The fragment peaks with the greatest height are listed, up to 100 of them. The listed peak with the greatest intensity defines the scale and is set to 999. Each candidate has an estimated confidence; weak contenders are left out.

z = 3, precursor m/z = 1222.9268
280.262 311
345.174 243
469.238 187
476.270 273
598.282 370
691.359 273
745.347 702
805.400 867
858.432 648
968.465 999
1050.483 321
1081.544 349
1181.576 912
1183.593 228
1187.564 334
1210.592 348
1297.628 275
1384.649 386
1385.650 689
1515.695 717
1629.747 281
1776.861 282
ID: EFVSDFETLLLPSGVQEFIMSSELYNSQIESK
Confidence in the match: 0.90
Molecular formula: C165H252N36O56S
Calculated mass: 3665.7699 Da
Share of listed intensity explained: 65%
Bonds covered: 10 of 31
Source protein: General negative regulator of transcription subunit 3 (NOT3, P06102)
Position in protein: 600-631
Protein's organism: Saccharomyces cerevisiae
Neutral mass: 3665.759 Da
Stretches of unproven order: E1-L10, L11-I19, S27-Q28, I29-K32
Interpreted peaks: y4 476.270, y6 691.359, y7 805.400, y8 968.465, y9 1081.544, y10 1210.592, y11 1297.628, y12 1384.649, y13 1515.695, b10 1181.576, y3-H2O 345.174, b9-H2O 1050.483, int(PSGVQ) 469.238, int(PSGVQE) 598.282

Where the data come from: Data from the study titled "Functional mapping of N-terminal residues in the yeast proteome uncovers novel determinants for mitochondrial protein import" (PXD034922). Sample: Saccharomyces cerevisiae. IgG affinity purification of protein A-tagged NAT subunits with ribosomes; overnight trypsin digestion; nanoLC C18 50 cm column, 98 min gradient; Q Exactive Plus, positive mode, Top20 data-dependent HCD. Protease for the digest: trypsin. Fragmentation used: HCD.